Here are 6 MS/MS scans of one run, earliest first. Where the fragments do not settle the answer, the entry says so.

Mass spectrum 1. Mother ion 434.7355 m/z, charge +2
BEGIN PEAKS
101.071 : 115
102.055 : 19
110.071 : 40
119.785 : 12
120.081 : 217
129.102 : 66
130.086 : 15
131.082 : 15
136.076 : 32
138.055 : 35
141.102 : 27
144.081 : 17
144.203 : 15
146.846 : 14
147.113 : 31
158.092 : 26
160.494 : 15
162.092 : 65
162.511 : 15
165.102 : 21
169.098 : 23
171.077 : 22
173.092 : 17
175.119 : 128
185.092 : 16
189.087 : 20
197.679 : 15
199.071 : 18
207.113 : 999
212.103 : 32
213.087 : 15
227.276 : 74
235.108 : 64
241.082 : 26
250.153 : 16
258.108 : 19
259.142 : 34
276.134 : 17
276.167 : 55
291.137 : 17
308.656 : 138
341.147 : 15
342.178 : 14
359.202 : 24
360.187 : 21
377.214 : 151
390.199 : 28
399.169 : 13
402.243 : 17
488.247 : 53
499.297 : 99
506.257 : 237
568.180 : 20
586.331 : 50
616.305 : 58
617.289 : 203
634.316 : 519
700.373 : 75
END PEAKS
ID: APNSPVAGR
Probability: 75%
Other contenders: other, probability 25%
Interpreted peaks: y1 = 175.119 | y5 = 499.297 | y7 = 700.373 | y6 = 586.331 | a2 = 141.102 | y1-NH3 = 158.092 | b2 = 169.098 | y4 = 402.243 | y5++ = 250.153 | y7-NH3++ = 342.178

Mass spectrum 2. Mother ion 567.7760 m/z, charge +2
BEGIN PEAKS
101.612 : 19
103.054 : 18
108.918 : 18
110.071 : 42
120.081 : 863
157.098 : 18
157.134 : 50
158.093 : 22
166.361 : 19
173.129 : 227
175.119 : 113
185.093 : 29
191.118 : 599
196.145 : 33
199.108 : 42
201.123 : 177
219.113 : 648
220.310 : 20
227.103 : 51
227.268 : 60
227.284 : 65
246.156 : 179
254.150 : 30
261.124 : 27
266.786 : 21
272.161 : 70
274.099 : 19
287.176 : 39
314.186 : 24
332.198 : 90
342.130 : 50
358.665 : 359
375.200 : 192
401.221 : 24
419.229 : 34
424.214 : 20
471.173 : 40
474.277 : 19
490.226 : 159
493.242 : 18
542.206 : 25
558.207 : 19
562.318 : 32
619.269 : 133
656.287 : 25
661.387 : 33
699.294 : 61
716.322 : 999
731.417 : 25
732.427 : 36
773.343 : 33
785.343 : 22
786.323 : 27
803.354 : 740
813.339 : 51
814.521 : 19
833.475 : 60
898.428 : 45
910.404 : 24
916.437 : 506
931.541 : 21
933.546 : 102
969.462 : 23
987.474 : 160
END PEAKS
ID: unidentified

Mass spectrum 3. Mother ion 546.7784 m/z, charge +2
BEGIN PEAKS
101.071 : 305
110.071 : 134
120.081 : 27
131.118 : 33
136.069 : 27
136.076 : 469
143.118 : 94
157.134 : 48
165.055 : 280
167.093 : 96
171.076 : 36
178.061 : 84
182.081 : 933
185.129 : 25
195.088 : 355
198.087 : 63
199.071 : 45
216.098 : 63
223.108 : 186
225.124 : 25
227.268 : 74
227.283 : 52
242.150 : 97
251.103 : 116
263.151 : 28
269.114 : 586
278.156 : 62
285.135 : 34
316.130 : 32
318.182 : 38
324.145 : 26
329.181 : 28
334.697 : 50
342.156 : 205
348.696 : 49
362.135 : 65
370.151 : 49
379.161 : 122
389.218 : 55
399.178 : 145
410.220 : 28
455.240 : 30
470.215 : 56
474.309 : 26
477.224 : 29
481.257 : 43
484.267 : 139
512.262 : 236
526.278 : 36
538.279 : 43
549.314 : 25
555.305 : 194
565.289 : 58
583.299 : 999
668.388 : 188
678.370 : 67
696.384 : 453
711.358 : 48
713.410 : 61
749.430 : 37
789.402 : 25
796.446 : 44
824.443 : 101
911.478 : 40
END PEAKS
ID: none found

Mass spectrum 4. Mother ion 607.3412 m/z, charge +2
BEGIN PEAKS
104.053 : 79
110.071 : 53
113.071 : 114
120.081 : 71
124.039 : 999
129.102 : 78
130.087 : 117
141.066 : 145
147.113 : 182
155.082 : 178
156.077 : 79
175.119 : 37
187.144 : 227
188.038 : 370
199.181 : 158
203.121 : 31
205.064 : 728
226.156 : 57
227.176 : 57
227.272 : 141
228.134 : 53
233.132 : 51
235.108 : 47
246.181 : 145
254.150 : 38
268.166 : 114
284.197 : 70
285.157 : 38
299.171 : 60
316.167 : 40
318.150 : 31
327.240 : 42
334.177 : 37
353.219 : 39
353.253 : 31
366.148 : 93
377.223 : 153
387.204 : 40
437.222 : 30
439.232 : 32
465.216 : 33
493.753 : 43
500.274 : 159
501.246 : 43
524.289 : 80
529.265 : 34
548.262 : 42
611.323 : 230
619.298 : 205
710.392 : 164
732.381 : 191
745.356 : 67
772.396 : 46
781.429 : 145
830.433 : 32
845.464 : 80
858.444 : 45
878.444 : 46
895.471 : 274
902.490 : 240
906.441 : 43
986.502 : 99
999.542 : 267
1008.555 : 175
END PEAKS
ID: TIPGLIANMQR
Probability: 98%
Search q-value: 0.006
Interpreted peaks: y9 = 999.542 | y8 = 902.490 | a2 = 187.144 | y5 = 619.298 | y6 = 732.381 | y9++ = 500.274 | internal-IPG = 268.166 | y7 = 845.464 | imm M = 104.053 | a3 = 284.197 | internal-IAN = 299.171 | y4 = 548.262 | y1 = 175.119
Likely also present: GM[Oxidation]INAVSFMVK/2 at m/z 606.81, with y1 = 147.113 | b2 = 205.064 | y2 = 246.181 | b3 = 318.150 | y3 = 377.223 | y4 = 524.289 | y5 = 611.323 | y6 = 710.392 | y7 = 781.429 | y8 = 895.471 | y9 = 1008.555

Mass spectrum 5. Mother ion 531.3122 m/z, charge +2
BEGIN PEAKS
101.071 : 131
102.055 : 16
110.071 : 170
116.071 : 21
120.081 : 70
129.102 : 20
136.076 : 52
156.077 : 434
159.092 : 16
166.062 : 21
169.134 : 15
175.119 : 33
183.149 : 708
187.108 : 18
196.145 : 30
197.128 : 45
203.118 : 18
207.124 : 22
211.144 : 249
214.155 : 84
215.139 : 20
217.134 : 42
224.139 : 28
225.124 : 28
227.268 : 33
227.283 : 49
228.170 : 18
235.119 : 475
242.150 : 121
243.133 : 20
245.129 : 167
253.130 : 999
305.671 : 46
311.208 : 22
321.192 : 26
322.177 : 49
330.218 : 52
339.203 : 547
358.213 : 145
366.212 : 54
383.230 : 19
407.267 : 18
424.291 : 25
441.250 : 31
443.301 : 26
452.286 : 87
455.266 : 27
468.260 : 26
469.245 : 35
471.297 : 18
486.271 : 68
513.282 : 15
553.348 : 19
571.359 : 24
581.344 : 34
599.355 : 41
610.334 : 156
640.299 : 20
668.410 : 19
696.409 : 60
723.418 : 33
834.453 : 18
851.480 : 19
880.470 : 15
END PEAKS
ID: no confident match

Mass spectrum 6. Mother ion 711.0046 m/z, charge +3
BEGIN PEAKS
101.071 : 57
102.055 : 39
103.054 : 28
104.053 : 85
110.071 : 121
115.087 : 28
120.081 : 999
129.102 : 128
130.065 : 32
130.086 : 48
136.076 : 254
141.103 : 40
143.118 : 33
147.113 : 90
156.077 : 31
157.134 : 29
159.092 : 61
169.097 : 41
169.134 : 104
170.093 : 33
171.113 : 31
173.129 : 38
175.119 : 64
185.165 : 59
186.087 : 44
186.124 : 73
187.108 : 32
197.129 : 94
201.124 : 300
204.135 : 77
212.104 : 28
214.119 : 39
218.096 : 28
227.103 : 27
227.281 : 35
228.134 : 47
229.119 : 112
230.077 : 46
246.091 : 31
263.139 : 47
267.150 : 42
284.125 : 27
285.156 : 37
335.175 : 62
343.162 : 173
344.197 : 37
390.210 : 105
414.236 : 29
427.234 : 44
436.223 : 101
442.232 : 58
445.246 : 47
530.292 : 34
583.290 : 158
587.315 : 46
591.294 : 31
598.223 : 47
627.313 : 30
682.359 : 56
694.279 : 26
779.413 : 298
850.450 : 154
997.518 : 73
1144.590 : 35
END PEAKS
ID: not identified

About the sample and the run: Digestion protease: trypsin. How were the ions fragmented? By HCD.